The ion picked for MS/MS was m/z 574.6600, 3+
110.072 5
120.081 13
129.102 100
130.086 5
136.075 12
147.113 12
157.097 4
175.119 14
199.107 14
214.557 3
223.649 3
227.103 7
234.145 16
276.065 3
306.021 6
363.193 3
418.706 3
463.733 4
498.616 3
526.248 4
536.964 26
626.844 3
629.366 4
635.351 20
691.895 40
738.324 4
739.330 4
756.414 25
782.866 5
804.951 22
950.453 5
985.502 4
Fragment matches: 691.895 y12 2+, 536.964 y14 3+, 756.414 y13 2+, 635.351 y11 2+, 175.119 y1, 629.366 y5, 985.502 y9, 626.844 y11-NH3 2+
ID: LPELKRPSGDQVQVR
Chance of being right: 99%
Other contenders: none in contention
Modifications: none; Calculated monoisotopic mass: 1720.9584 Da; Mass error: -0.1 ppm; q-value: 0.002; Protein match: Glutamyl aminopeptidase (ENPEP, Q07075); Position in protein: 144-158; Measured neutral mass: 1720.958 Da; Order taken from the database: K5-R6, P7-D10, Q11-V14

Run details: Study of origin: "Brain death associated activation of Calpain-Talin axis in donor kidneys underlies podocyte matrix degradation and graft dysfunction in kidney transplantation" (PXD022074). Organism of origin: Homo sapiens. The sample: run type: fraction series; material: kidney cortex biopsy, pooled; fraction: gel slice 06. Protease used: trypsin. The instrument used was Q Exactive HF.